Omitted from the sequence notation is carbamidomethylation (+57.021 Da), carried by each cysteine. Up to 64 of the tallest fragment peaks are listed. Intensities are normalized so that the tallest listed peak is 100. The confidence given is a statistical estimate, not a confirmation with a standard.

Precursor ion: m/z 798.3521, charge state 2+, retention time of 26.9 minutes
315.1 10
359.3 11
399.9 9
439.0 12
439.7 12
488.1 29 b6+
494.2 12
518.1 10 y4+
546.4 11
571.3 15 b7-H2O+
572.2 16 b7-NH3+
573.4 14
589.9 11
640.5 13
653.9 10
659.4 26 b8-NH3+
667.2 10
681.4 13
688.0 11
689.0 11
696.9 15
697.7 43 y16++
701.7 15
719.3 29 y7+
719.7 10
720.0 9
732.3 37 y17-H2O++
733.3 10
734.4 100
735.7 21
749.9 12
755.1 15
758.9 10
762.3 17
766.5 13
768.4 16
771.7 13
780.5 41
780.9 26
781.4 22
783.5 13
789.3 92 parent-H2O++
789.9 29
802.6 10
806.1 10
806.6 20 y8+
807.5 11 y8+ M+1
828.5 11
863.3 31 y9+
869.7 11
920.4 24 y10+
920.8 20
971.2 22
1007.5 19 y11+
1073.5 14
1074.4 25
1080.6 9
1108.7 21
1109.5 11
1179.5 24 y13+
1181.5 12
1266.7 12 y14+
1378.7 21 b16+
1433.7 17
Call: NSAGSATSGGSGGSNWAK, 99%
Modifications: none | Monoisotopic mass: 1594.6972 Da | Precursor error: -4.7 ppm | Protein match: C-CAP/cofactor C-like domain-containing protein (AB1Y20_005819, A0AB34J0V6) | Protein's organism: Prymnesium parvum | Measured neutral mass: 1594.690 Da | Order taken from the database: N1-S2, A3-G4, G12-S14, N15-W16, A17-K18

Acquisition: Sample from Prymnesium parvum. Sample details: strain: 12B1; material: lyophilized cell pellet; extract: tryptic peptides (urea/SDS lysate). The protease used was trypsin. Spectra from Orbitrap Fusion, fragmentation method CID. Fragments were measured at unit resolution, so match them within 0.5 m/z.